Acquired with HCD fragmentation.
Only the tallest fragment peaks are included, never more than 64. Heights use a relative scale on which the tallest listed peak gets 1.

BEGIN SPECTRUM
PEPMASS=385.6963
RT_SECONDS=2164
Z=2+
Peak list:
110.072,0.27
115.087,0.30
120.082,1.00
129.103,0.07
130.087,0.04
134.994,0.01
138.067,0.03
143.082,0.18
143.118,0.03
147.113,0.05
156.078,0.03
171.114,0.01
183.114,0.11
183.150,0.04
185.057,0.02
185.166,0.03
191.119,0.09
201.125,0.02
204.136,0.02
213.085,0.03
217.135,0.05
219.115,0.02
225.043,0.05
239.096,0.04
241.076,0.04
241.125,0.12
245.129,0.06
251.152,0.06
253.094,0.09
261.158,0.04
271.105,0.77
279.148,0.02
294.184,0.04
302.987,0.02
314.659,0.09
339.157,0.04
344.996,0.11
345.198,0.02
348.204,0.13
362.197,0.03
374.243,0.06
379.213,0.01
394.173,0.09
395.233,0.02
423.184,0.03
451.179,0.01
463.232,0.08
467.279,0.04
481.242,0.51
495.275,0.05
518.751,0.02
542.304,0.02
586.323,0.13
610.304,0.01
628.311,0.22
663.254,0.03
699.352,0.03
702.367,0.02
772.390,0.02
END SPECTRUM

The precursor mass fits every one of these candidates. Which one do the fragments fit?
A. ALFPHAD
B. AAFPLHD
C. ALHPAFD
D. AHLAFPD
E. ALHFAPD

B, sequence AAFPLHD.

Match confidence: 0.90
Peaks accounted for: 110.07 immonium H | 115.09 a2 | 120.08 immonium F | 143.08 b2 | 191.12 int(AF-CO) | 217.14 int(FP-CO) | 219.12 int(AF) | 241.13 y4++ | 245.13 int(FP) | 251.15 int(LH) | 253.09 y2-H2O | 271.11 y2 | 314.66 y5++ | 348.20 int(PLH) | 463.23 y4-H2O | 481.24 y4 | 495.28 int(FPLH) | 610.30 y5-H2O | 628.31 y5 | 699.35 y6